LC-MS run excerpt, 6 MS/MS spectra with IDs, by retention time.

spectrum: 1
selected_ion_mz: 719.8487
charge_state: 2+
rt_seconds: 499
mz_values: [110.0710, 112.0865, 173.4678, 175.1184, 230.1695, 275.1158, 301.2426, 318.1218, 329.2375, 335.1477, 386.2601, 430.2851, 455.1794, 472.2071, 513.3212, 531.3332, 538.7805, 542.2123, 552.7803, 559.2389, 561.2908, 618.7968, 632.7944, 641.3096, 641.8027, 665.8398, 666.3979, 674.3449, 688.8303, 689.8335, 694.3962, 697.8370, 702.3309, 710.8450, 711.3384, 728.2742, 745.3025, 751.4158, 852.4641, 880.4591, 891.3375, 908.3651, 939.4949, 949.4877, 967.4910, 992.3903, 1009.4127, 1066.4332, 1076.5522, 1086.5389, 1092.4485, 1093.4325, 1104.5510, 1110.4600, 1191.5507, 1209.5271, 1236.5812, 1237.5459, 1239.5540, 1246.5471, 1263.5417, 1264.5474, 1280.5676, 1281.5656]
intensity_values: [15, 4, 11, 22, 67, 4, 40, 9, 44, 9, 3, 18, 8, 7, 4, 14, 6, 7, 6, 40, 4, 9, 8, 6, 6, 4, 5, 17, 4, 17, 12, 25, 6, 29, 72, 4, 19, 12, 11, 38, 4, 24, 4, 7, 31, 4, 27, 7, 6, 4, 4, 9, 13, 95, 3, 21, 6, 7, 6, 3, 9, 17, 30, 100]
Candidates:
1) (+229.16)-VTTYGESHC(+57.02)R (prob. 99%)
Molecular formula: C57[13C]4H96N17[15N]O20S
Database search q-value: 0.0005
Observed mass: 1437.683 Da
Annotated peaks:
* 175.1184 = y1
* 335.1477 = y2
* 472.2071 = y3
* 559.2389 = y4
* 745.3025 = y6
* 908.3651 = y7
* 1009.4127 = y8
* 1110.4600 = y9
* 329.2375 = b1
* 430.2851 = b2
* 531.3332 = b3
* 694.3962 = b4
* 751.4158 = b5
* 880.4591 = b6
* 967.4910 = b7
* 1104.5510 = b8
* 552.7803 = b8^2
* 632.7944 = b9^2
* 318.1218 = y2-NH3
* 455.1794 = y3-NH3
* 542.2123 = y4-NH3
* 728.2742 = y6-NH3
* 891.3375 = y7-NH3
* 992.3903 = y8-NH3
* 1092.4485 = y9-H2O
* 1093.4325 = y9-NH3
* 513.3212 = b3-H2O
* 949.4877 = b7-H2O
* 1086.5389 = b8-H2O
* 301.2426 = a1
* 666.3979 = a4
* 852.4641 = a6
* 939.4949 = a7
* 1076.5522 = a8
* 710.8450 = precursor-H2O^2
* 711.3384 = precursor-NH3^2
* 110.0710 = imm. H
* 112.0865 = imm. R-NH3
* 230.1695 = tag ion

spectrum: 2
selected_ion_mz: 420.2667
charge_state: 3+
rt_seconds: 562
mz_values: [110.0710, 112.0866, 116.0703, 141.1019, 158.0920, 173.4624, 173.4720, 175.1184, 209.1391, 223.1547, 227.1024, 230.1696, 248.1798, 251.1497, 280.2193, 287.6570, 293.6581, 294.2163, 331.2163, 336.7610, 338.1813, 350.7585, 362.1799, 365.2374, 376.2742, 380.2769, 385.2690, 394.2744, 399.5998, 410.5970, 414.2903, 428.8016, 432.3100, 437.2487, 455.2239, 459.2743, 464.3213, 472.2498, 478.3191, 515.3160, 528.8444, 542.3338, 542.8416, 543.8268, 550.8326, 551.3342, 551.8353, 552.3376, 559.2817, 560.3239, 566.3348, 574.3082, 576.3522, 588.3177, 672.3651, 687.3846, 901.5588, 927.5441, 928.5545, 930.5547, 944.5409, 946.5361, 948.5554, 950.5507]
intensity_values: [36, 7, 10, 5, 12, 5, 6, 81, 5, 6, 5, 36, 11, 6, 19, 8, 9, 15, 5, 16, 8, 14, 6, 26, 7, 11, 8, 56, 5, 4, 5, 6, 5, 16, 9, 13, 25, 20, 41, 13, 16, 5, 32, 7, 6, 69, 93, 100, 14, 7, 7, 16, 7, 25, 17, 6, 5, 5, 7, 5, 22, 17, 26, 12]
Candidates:
1) (+229.16)-K(+229.16)LSPAER (prob. 98%)
Molecular formula: C50[13C]8H101N13[15N]2O15
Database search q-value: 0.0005
Observed mass: 1257.778 Da
Annotated peaks:
* 175.1184 = y1
* 472.2498 = y4
* 559.2817 = y5
* 672.3651 = y6
* 294.2163 = b1^2
* 350.7585 = b2^2
* 394.2744 = b3^2
* 478.3191 = b5^2
* 542.8416 = b6^2
* 158.0920 = y1-NH3
* 455.2239 = y4-NH3
* 385.2690 = b3-H2O^2
* 112.0866 = imm. R-NH3
* 230.1696 = tag ion
Looks chimeric with: (+229.16)-TQEVHVYR (3+, m/z 420.90): y2 338.1813, y3 437.2487, b2 459.2743, y4 574.3082, b3 588.3177, b4 687.3846

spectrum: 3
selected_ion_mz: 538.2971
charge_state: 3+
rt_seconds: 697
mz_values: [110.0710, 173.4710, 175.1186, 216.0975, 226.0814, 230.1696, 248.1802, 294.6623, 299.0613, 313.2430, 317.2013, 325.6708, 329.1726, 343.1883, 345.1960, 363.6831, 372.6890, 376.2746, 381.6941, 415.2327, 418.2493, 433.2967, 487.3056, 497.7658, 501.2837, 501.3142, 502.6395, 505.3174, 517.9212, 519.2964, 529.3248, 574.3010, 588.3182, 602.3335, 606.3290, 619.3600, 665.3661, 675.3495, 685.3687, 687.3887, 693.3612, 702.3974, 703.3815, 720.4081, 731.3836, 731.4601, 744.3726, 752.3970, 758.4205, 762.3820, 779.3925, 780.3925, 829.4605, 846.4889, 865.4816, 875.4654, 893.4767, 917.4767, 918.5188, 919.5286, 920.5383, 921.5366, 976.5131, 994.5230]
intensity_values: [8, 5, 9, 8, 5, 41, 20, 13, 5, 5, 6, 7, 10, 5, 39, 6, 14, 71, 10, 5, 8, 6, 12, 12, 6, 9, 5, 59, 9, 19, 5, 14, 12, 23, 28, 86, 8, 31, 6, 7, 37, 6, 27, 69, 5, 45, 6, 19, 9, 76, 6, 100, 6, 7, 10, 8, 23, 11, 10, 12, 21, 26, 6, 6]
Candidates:
1) (+229.16)-STTSSSLTNEK(+229.16) (prob. 99%)
Molecular formula: C61[13C]8H119N15[15N]2O26
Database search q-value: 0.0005
Observed mass: 1611.869 Da
Annotated peaks:
* 376.2746 = y1
* 505.3174 = y2
* 619.3600 = y3
* 720.4081 = y4
* 317.2013 = b1
* 418.2493 = b2
* 519.2964 = b3
* 606.3290 = b4
* 693.3612 = b5
* 780.3925 = b6
* 893.4767 = b7
* 994.5230 = b8
* 487.3056 = y2-H2O
* 602.3335 = y3-NH3
* 702.3974 = y4-H2O
* 703.3815 = y4-NH3
* 501.2837 = b3-H2O
* 588.3182 = b4-H2O
* 675.3495 = b5-H2O
* 762.3820 = b6-H2O
* 875.4654 = b7-H2O
* 976.5131 = b8-H2O
* 665.3661 = a5
* 752.3970 = a6
* 865.4816 = a7
* 216.0975 = int. TN
* 230.1696 = tag ion

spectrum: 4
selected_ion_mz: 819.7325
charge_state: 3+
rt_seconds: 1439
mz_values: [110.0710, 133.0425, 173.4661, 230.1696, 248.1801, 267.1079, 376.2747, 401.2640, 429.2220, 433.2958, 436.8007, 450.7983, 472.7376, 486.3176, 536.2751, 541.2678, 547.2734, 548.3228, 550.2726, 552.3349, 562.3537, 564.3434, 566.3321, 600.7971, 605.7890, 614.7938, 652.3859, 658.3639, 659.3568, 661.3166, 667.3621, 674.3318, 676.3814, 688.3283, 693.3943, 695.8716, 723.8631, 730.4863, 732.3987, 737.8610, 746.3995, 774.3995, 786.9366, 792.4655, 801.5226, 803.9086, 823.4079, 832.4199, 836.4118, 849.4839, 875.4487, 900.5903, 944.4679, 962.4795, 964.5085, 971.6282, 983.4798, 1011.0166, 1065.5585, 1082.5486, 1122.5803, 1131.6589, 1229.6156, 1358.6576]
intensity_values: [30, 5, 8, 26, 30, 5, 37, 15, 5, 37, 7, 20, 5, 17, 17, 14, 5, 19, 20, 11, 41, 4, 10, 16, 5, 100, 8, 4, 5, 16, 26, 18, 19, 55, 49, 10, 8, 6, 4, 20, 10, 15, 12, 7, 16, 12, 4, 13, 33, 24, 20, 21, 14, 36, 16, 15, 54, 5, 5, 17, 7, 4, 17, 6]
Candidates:
1) (+229.16)-EGMNLTSHEFVFC(+57.02)QDGK(+229.16) (prob. 99%)
Molecular formula: C101[13C]8H167N25[15N]2O33S2
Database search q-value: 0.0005
Observed mass: 2456.176 Da
Annotated peaks:
* 376.2747 = y1
* 433.2958 = y2
* 548.3228 = y3
* 676.3814 = y4
* 836.4118 = y5
* 983.4798 = y6
* 1082.5486 = y7
* 1229.6156 = y8
* 1358.6576 = y9
* 547.2734 = b3
* 661.3166 = b4
* 774.3995 = b5
* 875.4487 = b6
* 962.4795 = b7
* 550.2726 = b8^2
* 614.7938 = b9^2
* 688.3283 = b10^2
* 737.8610 = b11^2
* 659.3568 = y4-NH3
* 944.4679 = b7-H2O
* 541.2678 = b8-H2O^2
* 605.7890 = b9-H2O^2
* 267.1079 = int. HE
* 110.0710 = imm. H
* 133.0425 = imm. C(cam)
* 230.1696 = tag ion

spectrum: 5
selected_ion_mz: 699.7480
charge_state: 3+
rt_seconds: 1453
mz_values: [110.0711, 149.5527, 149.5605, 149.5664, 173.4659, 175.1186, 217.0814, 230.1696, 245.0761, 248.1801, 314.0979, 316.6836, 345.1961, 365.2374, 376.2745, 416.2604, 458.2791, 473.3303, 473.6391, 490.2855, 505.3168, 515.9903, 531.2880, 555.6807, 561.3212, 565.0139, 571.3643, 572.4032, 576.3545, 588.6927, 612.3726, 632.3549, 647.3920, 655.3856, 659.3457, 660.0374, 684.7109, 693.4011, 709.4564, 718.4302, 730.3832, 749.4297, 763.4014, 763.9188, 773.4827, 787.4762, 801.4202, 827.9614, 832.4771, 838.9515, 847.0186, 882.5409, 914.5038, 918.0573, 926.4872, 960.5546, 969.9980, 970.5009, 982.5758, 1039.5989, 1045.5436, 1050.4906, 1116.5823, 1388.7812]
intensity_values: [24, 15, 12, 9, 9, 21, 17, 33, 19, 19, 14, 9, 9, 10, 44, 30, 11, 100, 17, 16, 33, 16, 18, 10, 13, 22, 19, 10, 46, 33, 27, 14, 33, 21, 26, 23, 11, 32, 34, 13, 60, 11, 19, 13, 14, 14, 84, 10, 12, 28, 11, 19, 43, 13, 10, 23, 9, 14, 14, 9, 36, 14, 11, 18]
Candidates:
1) (+229.16)-TIISSTGALSLDHVPK(+229.16) (prob. 90%)
Molecular formula: C88[13C]8H163N21[15N]2O28
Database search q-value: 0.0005
Observed mass: 2096.222 Da
Annotated peaks:
* 376.2745 = y1
* 473.3303 = y2
* 572.4032 = y3
* 709.4564 = y4
* 960.5546 = b8
* 1388.7812 = b12
* 110.0711 = imm. H
* 230.1696 = tag ion

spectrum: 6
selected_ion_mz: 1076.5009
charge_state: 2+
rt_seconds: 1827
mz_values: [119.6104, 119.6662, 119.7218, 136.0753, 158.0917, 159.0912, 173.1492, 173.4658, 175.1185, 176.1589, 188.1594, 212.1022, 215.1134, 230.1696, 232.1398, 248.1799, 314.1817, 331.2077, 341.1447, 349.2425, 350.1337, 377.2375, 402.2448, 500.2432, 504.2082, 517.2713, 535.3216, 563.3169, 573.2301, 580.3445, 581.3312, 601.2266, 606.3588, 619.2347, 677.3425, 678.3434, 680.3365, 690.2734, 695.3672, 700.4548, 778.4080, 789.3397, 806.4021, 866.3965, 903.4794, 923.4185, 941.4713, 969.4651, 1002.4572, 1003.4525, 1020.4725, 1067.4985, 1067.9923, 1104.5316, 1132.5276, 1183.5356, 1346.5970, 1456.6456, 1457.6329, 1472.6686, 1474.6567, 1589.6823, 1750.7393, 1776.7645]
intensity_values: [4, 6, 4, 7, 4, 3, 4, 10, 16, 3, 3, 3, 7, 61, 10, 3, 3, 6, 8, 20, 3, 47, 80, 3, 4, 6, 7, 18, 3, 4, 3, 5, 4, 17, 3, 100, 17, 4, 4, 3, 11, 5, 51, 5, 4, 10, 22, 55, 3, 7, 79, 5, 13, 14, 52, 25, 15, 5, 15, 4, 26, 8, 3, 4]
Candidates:
1) (+229.16)-FWDQYYPGGEYDAVGR (prob. 99%)
Molecular formula: C98[13C]4H135N22[15N]O29
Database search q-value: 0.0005
Observed mass: 2150.987 Da
Annotated peaks:
* 175.1185 = y1
* 232.1398 = y2
* 331.2077 = y3
* 402.2448 = y4
* 517.2713 = y5
* 680.3365 = y6
* 866.3965 = y8
* 923.4185 = y9
* 1020.4725 = y10
* 1183.5356 = y11
* 1346.5970 = y12
* 1474.6567 = y13
* 1589.6823 = y14
* 377.2375 = b1
* 563.3169 = b2
* 678.3434 = b3
* 806.4021 = b4
* 969.4651 = b5
* 1132.5276 = b6
* 1472.6686 = b10
* 1750.7393 = b12
* 158.0917 = y1-NH3
* 215.1134 = y2-NH3
* 314.1817 = y3-NH3
* 500.2432 = y5-NH3
* 1002.4572 = y10-H2O
* 1003.4525 = y10-NH3
* 1456.6456 = y13-H2O
* 1457.6329 = y13-NH3
* 349.2425 = a1
* 535.3216 = a2
* 778.4080 = a4
* 941.4713 = a5
* 1104.5316 = a6
* 1067.4985 = precursor-H2O^2
* 1067.9923 = precursor-NH3^2
* 212.1022 = int. PGG
* 341.1447 = int. PGGE
* 350.1337 = int. GEY
* 504.2082 = int. PGGEY
* 619.2347 = int. PGGEYD
* 136.0753 = imm. Y
* 159.0912 = imm. W
* 230.1696 = tag ion

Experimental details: The biological source of the sample is Thermochaetoides thermophila. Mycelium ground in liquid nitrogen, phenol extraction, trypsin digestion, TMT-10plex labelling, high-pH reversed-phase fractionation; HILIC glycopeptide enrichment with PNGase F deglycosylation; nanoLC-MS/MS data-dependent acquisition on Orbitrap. Recorded for this sample: strain: CGMCC 3.17990; material: mycelium; medium: CCM medium; time: 3 days growth; temperature: 30, 50 and 55 °C mixed in one TMT set; fraction: 16. The digestion used trypsin. Spectra were recorded on Q Exactive Plus using HCD fragmentation.